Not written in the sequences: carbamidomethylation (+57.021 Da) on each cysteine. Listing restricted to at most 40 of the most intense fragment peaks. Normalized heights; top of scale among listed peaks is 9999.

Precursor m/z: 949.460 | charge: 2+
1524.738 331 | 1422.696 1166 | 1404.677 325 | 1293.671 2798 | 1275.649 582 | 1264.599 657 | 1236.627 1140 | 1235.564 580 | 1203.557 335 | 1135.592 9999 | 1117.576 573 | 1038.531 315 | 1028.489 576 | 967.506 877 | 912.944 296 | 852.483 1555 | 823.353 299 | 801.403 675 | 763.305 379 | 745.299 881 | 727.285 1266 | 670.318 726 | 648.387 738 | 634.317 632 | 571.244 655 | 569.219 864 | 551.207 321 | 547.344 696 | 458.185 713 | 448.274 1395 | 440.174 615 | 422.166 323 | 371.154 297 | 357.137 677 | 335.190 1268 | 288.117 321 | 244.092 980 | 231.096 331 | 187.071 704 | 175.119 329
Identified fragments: y3 = 335.190 | y4 = 448.274 | y5 = 547.344 | y6 = 648.387 | y8 = 852.483 | y9 = 967.506 | y10 = 1038.531 | y11 = 1135.592 | y12 = 1236.627 | y13 = 1293.671 | y14 = 1422.696 | b2 = 187.071 | b8 = 763.305 | y11-H2O = 1117.576 | y13-H2O = 1275.649 | y14-H2O = 1404.677 | b4-H2O = 357.137 | b5-H2O = 458.185 | b8-H2O = 745.299 | int TE = 231.096 | int ADG = 244.092 | int TEG = 288.117
Peptide candidates: {"ADSTTEGTPADGFTVLSTK": "99%"}
PTMs: none
Calculated mass: 1896.8953 Da
Order not shown by the fragments: A1-D2, S3-T5, G12-F13, S17-K19

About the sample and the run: This sample is of Homo sapiens origin. Ions fragmented via HCD.